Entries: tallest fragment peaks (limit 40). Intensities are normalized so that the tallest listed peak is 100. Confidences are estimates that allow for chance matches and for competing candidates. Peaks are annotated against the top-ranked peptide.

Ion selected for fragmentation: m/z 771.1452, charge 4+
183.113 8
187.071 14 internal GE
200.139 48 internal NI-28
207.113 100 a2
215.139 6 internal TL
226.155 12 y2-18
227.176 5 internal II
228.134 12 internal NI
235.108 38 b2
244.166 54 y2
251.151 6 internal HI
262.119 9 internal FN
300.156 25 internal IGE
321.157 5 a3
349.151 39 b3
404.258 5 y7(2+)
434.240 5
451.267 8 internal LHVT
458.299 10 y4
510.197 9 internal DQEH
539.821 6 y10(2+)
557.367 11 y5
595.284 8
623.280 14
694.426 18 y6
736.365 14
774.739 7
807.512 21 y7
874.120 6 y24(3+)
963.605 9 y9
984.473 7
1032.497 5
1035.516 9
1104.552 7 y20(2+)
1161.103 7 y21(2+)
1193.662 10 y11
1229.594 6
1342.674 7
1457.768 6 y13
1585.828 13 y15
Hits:
1. SFNIGEIIDQEHIGATYDN[Deamidated]GVLHVTLPK (near certain)
Modified residues: deamidation on N19
Molecular formula: C138H213N35O45
Theoretical neutral mass: 3080.5455 Da
Precursor error: +2.0 ppm
Share of listed intensity explained: 85%
Bonds covered: 15 of 27
From protein: Heat shock protein, HSP20 family (CT0644, Q8KEP2)
Observed mass: 3080.552 Da
Order not shown by the fragments: S1-F2, G5-I7, D9-I13, G14-A15, T16-Y17, G20-V21, T25-L26, P27-K28

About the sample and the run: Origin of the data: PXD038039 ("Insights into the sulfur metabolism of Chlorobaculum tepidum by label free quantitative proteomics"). The sample was obtained from Chlorobaculum tepidum TLS. Experimental condition: material: whole cell lysate; time: 40 hours post incubation. Proteolysis was carried out with trypsin. Ion dissociation was performed by HCD.